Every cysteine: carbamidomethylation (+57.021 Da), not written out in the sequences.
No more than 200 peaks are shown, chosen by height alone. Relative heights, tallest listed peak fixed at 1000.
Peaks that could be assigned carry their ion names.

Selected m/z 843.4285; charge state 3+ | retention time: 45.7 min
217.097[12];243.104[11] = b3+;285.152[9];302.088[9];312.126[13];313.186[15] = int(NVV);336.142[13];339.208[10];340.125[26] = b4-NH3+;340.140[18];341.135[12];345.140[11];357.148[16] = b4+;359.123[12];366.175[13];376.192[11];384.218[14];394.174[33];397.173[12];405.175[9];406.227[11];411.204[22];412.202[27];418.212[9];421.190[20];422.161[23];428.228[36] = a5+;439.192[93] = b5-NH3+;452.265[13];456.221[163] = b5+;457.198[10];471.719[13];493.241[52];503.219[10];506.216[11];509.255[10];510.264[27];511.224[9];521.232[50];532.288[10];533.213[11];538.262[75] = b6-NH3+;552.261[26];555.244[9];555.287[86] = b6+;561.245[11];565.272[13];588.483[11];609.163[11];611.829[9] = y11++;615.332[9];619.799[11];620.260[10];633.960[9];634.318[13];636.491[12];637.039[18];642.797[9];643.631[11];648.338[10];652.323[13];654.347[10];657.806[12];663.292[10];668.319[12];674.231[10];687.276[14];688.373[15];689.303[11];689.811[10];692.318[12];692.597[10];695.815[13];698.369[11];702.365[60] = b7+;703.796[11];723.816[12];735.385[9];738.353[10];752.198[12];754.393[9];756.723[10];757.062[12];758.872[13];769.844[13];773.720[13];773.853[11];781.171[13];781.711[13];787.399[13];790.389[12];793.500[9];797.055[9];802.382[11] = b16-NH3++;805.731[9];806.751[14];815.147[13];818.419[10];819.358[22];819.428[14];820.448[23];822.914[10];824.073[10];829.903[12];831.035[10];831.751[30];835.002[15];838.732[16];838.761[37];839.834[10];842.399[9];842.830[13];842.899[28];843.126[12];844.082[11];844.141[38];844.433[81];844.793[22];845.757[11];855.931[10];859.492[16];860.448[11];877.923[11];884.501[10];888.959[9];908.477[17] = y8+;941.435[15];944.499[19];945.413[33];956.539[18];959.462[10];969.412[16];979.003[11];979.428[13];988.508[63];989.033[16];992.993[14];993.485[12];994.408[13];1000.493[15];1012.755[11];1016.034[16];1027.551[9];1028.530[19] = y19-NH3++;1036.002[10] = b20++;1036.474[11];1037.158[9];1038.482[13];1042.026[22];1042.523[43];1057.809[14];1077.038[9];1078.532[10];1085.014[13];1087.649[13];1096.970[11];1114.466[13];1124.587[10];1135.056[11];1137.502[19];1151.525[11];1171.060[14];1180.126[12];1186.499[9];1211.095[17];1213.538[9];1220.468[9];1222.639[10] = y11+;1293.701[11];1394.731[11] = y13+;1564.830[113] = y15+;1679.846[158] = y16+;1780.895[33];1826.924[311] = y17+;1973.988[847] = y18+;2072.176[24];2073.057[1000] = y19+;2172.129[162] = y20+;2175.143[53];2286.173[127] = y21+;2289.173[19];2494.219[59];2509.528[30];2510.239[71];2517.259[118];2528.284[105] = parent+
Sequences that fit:
1. GNANVVFFDGITAGEKDFSTLVAR [90%]
Modified residues: none; Molecular formula: C113H174N30O36; Theoretical neutral mass: 2527.2707 Da; Explained intensity: 57%; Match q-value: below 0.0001

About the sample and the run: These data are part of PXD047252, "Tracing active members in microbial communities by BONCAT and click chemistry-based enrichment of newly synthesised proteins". Organisms in this study: Saccharomyces cerevisiae and Escherichia coli str. K-12 substr. W3110. Sample details: extract: newly synthesised protein eluate (amino acid-blocked streptavidin beads). The digesting enzyme was trypsin. What were the spectra measured on? Bruker Daltonics timsTOF series.